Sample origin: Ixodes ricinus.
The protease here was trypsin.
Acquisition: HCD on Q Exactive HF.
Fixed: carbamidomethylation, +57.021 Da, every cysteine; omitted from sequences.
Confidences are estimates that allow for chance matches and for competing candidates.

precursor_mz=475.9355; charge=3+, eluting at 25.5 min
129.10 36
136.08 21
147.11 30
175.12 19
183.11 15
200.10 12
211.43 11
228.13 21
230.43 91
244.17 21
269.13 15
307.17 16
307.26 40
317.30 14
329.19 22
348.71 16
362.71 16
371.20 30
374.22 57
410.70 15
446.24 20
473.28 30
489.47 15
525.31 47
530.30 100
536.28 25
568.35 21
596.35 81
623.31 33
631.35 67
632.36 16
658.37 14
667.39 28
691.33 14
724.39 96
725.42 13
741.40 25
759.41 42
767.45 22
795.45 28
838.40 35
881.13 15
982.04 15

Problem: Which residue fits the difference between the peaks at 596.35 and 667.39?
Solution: The residue mass of alanine (A) is 71.04, which matches the gap of 71.04.

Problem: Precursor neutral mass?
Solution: M = (m/z − 1.00728) × 3 = 1424.785 Da.

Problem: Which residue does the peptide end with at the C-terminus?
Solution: R (arginine).

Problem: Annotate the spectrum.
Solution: 530.30 y5, 596.35 b6, 631.35 y6, 374.22 y3, 525.31 b5, 759.41 y8, 371.20 y8-18^2+, 473.28 y4, 795.45 b9, 667.39 b7, 741.40 y8-18, 329.19 b3, 767.45 a9, 228.13 internal GVA, 175.12 y1, 307.17 y6-18^2+, 362.71 b8^2+, 200.10 internal AQ

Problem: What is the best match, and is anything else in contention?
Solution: TRAPVAAGATGVAQR (high, 99%)

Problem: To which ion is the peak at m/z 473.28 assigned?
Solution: Peak at m/z 473.28, assigned y4: the last 4 residues (VAQR), charge 1+.

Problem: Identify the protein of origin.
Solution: medium-chain acyl-CoA dehydrogenase (A0A0K8RJ68), residues 281 to 295; number of other genes with the same peptide: 1.